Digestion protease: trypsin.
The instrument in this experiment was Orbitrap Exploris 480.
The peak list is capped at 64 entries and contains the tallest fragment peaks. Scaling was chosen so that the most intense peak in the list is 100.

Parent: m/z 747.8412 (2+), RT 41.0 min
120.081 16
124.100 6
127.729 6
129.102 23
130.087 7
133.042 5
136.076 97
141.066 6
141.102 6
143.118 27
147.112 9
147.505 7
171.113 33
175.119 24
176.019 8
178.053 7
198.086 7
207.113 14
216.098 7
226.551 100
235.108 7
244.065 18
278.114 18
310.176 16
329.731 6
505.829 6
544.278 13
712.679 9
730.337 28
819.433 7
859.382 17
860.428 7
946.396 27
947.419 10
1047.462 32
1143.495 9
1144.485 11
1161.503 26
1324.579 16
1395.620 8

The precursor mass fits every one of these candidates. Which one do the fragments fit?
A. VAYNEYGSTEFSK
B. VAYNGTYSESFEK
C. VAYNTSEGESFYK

Choice C (VAYNTSEGESFYK). Matched b and y ions stand at 6 for A, 6 for B and 10 for C.

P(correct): 99%
Annotated peaks:
immonium Y: 136.076
b2: 171.113
y9: 1047.462
y6: 730.337
a2: 143.118
y10: 1161.503
y1-H2O: 129.102
YN internal: 278.114
y7: 859.382
y2: 310.176
immonium F: 120.081
y11: 1324.579
AY-CO internal: 207.113
y4: 544.278
y10-NH3: 1144.485
y1: 147.112
y10-H2O: 1143.495
y12: 1395.620
y1-NH3: 130.087
AY internal: 235.108
NT internal: 216.098
NT-H2O internal: 198.086